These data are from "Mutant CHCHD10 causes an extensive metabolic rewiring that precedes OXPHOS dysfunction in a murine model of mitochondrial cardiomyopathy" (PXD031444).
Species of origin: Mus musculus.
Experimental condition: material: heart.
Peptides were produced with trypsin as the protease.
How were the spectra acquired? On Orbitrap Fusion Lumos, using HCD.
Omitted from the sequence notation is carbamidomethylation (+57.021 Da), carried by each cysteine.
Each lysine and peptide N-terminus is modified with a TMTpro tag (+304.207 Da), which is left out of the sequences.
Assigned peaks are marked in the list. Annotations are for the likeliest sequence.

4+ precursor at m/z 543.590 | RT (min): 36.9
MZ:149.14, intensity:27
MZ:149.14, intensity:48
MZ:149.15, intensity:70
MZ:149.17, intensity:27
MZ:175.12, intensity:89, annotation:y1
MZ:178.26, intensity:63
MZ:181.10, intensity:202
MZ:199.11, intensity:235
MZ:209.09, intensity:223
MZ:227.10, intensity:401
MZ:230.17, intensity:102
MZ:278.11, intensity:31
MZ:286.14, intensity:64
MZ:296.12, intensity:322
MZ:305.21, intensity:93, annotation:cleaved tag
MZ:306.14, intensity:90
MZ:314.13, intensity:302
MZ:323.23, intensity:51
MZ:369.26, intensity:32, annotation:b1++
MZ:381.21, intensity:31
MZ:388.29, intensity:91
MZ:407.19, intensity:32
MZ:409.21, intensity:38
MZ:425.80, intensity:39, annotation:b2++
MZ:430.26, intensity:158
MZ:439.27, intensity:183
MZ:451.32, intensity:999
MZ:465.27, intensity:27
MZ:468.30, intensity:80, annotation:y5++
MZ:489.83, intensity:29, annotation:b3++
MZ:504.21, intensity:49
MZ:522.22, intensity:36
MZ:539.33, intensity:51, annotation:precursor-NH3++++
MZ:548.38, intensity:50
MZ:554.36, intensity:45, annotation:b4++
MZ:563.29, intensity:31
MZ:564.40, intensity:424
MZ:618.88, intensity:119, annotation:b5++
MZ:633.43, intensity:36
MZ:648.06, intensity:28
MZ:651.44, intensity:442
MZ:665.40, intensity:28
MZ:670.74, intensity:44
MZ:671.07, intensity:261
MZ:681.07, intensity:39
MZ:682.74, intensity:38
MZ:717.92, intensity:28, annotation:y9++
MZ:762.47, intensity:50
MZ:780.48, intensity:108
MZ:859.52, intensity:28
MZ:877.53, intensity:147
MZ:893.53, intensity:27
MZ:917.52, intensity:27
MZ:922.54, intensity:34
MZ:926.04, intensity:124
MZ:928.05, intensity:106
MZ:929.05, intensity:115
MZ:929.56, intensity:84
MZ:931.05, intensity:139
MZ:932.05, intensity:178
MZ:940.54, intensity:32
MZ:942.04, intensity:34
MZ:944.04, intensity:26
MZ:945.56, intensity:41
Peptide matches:
  KIQEEISQKR - 90%
Modifications: only the fixed ones
Elemental formula: C77[13C]21H170N20[15N]6O27
Monoisotopic mass: 2170.3255 Da
Intensity explained: 8%
Source protein: Palmdelphin (Palmd, Q9JHU2)
Position in protein: 19-28
Order not shown by the fragments: I6-K9